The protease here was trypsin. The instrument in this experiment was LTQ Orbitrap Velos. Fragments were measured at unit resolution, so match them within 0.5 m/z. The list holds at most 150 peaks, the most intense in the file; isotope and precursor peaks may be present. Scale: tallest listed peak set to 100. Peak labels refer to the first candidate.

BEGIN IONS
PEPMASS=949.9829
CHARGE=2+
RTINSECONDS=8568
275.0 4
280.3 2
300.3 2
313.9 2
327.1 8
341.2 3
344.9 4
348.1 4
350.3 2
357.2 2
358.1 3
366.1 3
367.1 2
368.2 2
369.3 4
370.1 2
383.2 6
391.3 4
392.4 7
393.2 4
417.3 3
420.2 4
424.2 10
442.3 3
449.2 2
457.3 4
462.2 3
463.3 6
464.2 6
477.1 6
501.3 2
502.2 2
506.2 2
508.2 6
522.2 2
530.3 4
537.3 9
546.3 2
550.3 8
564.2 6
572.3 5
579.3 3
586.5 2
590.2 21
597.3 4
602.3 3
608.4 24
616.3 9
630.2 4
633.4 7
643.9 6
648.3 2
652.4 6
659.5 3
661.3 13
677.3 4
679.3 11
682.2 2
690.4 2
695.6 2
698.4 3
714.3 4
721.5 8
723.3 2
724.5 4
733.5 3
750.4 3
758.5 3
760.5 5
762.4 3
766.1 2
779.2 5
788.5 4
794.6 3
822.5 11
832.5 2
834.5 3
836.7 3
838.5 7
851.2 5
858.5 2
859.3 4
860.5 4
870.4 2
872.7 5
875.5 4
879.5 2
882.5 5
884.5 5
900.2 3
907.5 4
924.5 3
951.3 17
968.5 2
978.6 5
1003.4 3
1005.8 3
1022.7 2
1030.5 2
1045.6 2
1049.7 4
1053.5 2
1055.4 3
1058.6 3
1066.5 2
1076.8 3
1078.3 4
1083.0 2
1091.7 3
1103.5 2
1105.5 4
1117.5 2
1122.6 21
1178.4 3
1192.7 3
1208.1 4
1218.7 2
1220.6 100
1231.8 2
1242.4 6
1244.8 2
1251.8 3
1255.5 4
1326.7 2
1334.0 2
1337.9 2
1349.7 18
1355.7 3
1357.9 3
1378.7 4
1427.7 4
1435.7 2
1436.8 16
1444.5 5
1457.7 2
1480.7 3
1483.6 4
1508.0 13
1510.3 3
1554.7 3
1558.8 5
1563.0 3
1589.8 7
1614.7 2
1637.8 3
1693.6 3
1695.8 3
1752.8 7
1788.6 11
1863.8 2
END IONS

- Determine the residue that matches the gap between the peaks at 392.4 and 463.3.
  Gap: 70.9 | Match: alanine (A) | Residue mass: 71.0

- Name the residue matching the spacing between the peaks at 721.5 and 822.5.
  Gap 101.0: threonine (T), residue mass 101.0.

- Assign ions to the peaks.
  392.4 b3, 424.2 y3, 463.3 b4, 522.2 a5, 537.3 y4, 550.3 b5, 608.4 y5, 661.3 b6-H2O, 679.3 b6, 721.5 y6, 758.5 b7-H2O, 822.5 y7, 1220.6 y11, 1349.7 y12, 1436.8 y13, 1457.7 b14-H2O, 1508.0 y14, 1589.8 b15, 1752.8 b16

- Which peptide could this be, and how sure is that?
  YDIASEPTAETLALNYK
Est. probability: 99%